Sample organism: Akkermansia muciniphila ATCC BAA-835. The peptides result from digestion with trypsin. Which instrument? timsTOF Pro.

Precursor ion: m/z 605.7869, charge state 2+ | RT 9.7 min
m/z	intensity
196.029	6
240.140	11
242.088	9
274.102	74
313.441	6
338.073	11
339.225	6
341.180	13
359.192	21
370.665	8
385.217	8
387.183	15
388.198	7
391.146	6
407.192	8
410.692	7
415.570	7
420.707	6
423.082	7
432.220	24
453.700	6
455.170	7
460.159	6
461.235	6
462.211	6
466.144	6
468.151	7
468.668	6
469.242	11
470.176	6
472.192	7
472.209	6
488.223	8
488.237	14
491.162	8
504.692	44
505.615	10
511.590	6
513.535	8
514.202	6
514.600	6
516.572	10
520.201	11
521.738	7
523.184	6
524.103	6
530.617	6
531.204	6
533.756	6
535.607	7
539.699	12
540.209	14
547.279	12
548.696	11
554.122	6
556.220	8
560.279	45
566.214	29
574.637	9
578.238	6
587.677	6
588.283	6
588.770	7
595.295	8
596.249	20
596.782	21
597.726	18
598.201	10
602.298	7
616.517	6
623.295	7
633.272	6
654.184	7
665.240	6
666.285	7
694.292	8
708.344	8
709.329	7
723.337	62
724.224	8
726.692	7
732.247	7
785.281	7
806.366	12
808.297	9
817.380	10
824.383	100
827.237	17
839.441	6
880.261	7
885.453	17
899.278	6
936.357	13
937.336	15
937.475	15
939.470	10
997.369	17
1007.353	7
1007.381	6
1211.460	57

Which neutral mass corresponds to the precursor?
The m/z less the proton mass (1.00728), all multiplied by 2, is 1209.559 Da.

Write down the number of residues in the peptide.
Number of residues: 11.

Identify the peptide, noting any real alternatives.
SGEITYQAADR
Confidence in the match: high
Also possible: none

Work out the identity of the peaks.
824.383 y7 | 274.102 b3 | 723.337 y6 | 560.279 y5 | 432.220 y4 | 359.192 a4 | 596.782 precursor-H2O++ | 387.183 b4 | 937.475 y8 | 488.237 b5 | 806.366 y7-H2O | 469.242 y8++ | 533.756 y9++

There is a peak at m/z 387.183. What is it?
m/z 387.183 is labelled b4, which refers to the first 4 residues (SGEI), charge 1+.

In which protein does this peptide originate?
Glycosyl transferase family 2 (Amuc_1070, B2UR11), residues 255 to 265.